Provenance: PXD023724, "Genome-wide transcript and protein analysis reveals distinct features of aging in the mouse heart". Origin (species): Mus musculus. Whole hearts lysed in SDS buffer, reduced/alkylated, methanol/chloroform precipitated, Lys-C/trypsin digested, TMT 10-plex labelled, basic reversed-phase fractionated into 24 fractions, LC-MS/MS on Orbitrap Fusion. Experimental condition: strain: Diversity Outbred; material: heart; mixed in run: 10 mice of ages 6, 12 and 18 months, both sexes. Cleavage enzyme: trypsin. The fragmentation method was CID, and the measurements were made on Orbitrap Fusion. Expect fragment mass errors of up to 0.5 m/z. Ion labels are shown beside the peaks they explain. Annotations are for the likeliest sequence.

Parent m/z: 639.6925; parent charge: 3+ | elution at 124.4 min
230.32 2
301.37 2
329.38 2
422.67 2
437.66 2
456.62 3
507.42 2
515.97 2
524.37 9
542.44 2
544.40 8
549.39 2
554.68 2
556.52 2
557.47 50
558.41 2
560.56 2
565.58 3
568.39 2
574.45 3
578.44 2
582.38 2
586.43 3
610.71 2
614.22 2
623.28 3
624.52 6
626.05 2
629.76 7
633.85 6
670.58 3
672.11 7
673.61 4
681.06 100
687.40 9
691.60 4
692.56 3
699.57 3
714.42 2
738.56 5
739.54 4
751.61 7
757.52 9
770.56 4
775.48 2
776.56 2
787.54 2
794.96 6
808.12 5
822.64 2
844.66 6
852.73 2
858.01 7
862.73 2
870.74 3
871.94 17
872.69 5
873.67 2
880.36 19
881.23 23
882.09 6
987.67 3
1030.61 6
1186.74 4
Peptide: unknown